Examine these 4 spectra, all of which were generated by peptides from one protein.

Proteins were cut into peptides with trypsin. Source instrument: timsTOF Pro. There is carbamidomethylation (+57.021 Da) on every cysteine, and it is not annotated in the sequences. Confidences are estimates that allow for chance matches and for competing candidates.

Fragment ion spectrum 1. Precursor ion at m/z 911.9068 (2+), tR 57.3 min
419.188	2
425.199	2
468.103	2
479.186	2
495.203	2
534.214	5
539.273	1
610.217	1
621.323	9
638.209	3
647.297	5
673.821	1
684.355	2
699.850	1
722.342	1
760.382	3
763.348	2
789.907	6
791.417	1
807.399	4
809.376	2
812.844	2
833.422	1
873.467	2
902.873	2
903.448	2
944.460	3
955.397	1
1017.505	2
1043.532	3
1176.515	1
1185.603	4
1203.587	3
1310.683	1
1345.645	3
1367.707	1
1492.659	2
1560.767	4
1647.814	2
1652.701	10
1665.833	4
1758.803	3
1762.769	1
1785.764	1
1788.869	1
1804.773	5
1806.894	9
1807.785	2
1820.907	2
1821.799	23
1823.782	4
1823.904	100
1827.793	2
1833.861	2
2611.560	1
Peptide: AVCM[Oxidation]CPSQLLLDEDR (confidence 99%)
Peak annotations:
419.188: y3+ +EDR
534.214: y4+ +D
647.297: y5+ +L
760.382: y6+ +L
873.467: y7+ +L
1185.603: y10+ +PSQ
1345.645: y11+ +C
1492.659: y12+ +M[Oxidation]
1652.701: y13+ +C
638.209: b5+
1176.515: b10+
610.217: a5+
Likely co-fragmented peptide: TGSPNGPGLVHWPVYDK, 2+, precursor 912.46. Ions: y3+ 425.199, y5+ 621.323, y6+ 807.399, y7+ 944.460, b11+ 1017.505, y8+ 1043.532, b12+ 1203.587, y11+ 1310.683, y12+ 1367.707, y15+ 1665.833

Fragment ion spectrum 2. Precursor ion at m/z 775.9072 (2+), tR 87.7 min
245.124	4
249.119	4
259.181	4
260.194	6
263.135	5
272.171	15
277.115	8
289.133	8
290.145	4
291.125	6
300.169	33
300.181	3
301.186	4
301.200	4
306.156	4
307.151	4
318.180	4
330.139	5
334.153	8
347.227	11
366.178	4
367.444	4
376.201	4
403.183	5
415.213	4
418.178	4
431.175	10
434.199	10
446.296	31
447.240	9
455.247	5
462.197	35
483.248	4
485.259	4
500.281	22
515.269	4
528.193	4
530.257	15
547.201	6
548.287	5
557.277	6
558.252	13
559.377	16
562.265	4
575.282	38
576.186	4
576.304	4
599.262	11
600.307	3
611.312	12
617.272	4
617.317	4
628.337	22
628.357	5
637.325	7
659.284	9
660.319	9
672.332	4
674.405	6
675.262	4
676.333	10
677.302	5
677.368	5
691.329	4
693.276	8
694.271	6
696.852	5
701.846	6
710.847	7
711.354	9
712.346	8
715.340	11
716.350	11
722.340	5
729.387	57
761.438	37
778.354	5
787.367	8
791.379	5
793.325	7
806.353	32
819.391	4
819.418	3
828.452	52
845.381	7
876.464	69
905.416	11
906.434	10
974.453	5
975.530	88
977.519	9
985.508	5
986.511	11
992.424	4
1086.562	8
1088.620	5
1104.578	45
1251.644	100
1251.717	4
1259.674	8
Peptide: LWFEVDSDIVSLK (confidence 99%)
Peak annotations:
260.194: y2+ +LK
347.227: y3+ +S
446.296: y4+ +V
559.377: y5+ +I
674.405: y6+ +D
761.438: y7+ +S
876.464: y8+ +D
975.530: y9+ +V
1104.578: y10+ +E
1251.644: y11+ +F
300.169: b2+ +LW
447.240: b3+ +F
992.424: b8+
1086.562: y10-H2O+
617.317: y11-H2O++
710.847: y12-NH3++
272.171: a2+
277.115: internal FE
334.153: internal WF
431.175: internal EVDS
562.265: internal WFEV
711.354: y12-NH3++ iso1

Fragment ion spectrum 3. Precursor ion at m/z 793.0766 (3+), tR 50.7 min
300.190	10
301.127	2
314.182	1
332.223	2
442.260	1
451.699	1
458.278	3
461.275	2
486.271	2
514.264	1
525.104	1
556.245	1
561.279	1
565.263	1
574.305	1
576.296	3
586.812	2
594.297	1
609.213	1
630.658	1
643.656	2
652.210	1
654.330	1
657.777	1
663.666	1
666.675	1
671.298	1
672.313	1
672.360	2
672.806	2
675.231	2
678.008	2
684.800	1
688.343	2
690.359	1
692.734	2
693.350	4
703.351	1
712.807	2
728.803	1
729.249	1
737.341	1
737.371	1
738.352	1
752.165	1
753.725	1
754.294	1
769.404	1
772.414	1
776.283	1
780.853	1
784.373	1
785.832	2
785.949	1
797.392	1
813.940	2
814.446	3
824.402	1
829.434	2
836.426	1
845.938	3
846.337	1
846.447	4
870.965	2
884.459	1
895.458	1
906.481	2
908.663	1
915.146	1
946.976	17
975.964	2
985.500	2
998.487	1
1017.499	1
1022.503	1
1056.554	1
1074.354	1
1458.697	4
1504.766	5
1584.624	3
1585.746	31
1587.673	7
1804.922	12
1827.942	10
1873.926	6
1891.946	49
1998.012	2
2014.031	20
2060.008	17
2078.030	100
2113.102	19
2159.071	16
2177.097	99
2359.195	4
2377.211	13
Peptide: TVVWSNSVRPTSLNLM[Oxidation]DEGKK (confidence 99%)
Peak annotations:
332.223: y3+ +GKK
461.275: y4+ +E
576.296: y5+ +D
836.426: y7+ +LM[Oxidation]
1504.766: y13+
845.938: y15++ +SV
1804.922: y16+ +N
1891.946: y17+ +S
2078.030: y18+ +W
693.350: y18+++
2177.097: y19+ +V
300.190: b3+ +TVV
486.271: b4+ +W
772.414: y7-CH4SO+
813.940: y15-CH4SO++
1827.942: y17-CH4SO+
1873.926: y17-H2O+
2014.031: y18-CH4SO+
2060.008: y18-H2O+
2113.102: y19-CH4SO+
2159.071: y19-H2O+
458.278: a4+
2377.211: precursor+
814.446: y15-CH4SO++ iso1
846.447: y15++ iso1

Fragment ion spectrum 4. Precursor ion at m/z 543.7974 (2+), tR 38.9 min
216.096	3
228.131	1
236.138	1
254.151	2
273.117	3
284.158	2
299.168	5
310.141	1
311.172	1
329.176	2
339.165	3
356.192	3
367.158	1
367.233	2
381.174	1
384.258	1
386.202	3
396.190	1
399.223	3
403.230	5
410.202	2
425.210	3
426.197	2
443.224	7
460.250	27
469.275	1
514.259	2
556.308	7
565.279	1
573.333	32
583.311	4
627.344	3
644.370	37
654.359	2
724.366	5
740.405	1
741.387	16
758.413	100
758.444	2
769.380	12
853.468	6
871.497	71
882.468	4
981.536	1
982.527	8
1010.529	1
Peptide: SQINALGLDR (confidence 99%)
Peak annotations:
403.230: y3+ +LDR
460.250: y4+ +G
573.333: y5+ +L
644.370: y6+ +A
758.413: y7+ +N
871.497: y8+ +I
216.096: b2+ +SQ
443.224: b4+ +IN
514.259: b5+ +A
627.344: b6+ +L
273.117: y2-NH3+
386.202: y3-NH3+
556.308: y5-NH3+
740.405: y7-H2O+
741.387: y7-NH3+
981.536: y9-H2O+
982.527: y9-NH3+
311.172: b3-H2O+
425.210: b4-H2O+
426.197: b4-NH3+
299.168: internal INA
356.192: internal QIN
399.223: internal LGLD

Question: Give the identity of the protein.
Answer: Low-density lipoprotein receptor-related protein 2-like isoform X2 (LOC113072713, A0A6P6MYQ4, Carassius auratus).

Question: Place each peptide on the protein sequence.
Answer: SQINALGLDR (640-649), AVCMCPSQLLLDEDR (831-845), TVVWSNSVRPTSLNLMDEGKK (1022-1042), LWFEVDSDIVSLK (1104-1116).

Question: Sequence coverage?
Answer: 59 of the 1352 residues, or 4%.